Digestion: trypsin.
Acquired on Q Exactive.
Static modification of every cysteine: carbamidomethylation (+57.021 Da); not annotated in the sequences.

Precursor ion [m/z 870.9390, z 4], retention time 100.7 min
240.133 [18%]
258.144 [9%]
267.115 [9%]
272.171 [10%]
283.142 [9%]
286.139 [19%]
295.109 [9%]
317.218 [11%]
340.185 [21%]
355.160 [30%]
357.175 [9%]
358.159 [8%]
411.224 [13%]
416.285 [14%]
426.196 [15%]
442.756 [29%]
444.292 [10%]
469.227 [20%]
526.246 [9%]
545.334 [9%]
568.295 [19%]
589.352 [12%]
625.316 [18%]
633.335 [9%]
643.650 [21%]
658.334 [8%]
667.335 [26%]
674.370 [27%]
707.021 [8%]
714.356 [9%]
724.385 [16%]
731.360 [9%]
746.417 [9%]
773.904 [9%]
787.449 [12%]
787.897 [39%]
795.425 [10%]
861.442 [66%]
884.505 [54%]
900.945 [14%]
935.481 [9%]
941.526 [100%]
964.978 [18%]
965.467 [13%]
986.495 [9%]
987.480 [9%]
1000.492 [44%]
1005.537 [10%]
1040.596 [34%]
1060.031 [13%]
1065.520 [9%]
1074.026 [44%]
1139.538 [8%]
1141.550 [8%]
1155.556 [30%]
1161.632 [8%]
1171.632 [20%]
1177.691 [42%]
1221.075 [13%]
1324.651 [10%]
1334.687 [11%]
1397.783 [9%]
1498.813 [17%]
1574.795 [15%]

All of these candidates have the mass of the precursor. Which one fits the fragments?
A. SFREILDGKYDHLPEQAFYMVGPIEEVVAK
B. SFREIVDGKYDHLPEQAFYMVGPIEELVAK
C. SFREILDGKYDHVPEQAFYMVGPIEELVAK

A; SFREILDGKYDHLPEQAFYMVGPIEEVVAK. Matching b and y ions: 26 for A, 3 for B and 6 for C.

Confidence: 99%
Fragment matches: 317.218 -> y3 | 416.285 -> y4 | 545.334 -> y5 | 674.370 -> y6 | 787.449 -> y7 | 884.505 -> y8 | 442.756 -> y8^2 | 941.526 -> y9 | 1040.596 -> y10 | 1171.632 -> y11 | 1334.687 -> y12 | 633.335 -> b5 | 746.417 -> b6 | 861.442 -> b7 | 1324.651 -> b11 | 731.360 -> b12^2 | 1574.795 -> b13 | 787.897 -> b13^2 | 900.945 -> b15^2 | 964.978 -> b16^2 | 643.650 -> b16^3 | 1000.492 -> b17^2 | 667.335 -> b17^3 | 1074.026 -> b18^2 | 1155.556 -> b19^2 | 1221.075 -> b20^2 | 1065.520 -> b18-17^2 | 267.115 -> int. YM-28 | 286.139 -> int. LDG | 295.109 -> int. YM | 340.185 -> int. LPE | 355.160 -> int. PEQ | 358.159 -> int. EEV | 426.196 -> int. PEQA | 469.227 -> int. PIEE | 568.295 -> int. PIEEV